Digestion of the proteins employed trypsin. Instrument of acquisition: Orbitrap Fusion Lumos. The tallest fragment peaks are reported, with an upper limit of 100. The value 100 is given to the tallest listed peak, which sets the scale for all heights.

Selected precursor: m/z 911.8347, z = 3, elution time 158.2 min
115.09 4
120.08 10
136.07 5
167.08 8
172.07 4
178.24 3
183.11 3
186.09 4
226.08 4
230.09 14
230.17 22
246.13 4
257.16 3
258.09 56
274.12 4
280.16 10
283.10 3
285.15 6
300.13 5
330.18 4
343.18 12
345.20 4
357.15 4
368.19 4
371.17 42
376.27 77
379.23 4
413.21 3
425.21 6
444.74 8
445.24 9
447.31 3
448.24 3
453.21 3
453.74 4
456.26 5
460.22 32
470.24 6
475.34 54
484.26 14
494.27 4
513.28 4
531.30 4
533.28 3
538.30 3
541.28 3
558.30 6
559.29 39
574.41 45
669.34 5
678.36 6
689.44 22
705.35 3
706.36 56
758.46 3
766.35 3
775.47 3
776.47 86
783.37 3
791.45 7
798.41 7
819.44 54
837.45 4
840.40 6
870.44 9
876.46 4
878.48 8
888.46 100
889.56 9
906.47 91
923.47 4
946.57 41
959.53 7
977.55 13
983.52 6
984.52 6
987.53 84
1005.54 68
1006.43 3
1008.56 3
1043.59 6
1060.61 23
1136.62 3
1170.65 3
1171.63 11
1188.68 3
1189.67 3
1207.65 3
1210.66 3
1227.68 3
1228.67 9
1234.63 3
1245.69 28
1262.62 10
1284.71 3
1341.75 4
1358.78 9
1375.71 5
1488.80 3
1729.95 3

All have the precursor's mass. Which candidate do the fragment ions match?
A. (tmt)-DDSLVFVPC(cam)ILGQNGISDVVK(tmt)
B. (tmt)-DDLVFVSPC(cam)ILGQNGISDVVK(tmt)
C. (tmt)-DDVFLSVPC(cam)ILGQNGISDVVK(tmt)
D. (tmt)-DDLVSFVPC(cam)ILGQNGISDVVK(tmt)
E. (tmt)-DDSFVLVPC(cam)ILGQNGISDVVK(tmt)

Best fit: C

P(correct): 99%
Fragment assignments: 120.08 is Imm-F, 172.07 is NG internal, 186.09 is GQ internal, 230.09 is PC(cam)-CO internal, 230.17 is tag ion, 246.13 is C(cam)I-CO internal, 258.09 is PC(cam) internal, 274.12 is C(cam)I internal, 285.15 is NGI internal, 300.13 is GQN internal, 345.20 is b1, 357.15 is GQNG internal, 371.17 is PC(cam)I internal, 376.27 is y1, 413.21 is LGQN internal, 460.22 is b2, 475.34 is y2, 484.26 is PC(cam)IL internal, 531.30 is a3, 541.28 is b3-H2O, 559.29 is b3, 574.41 is y3, 669.34 is PC(cam)ILGQ internal, 678.36 is a4, 689.44 is y4, 706.36 is b4, 758.46 is y5-H2O, 776.47 is y5, 791.45 is a5, 819.44 is b5, 878.48 is a6, 888.46 is b6-H2O, 889.56 is y6, 906.47 is b6, 946.57 is y7, 977.55 is a7, 987.53 is b7-H2O, 1005.54 is b7, 1043.59 is y8-NH3, 1060.61 is y8, 1170.65 is y9-H2O, 1188.68 is y9, 1227.68 is y10-H2O, 1228.67 is y10-NH3, 1234.63 is a9, 1245.69 is y10, 1262.62 is b9, 1341.75 is y11-NH3, 1358.78 is y11, 1375.71 is b10, 1488.80 is b11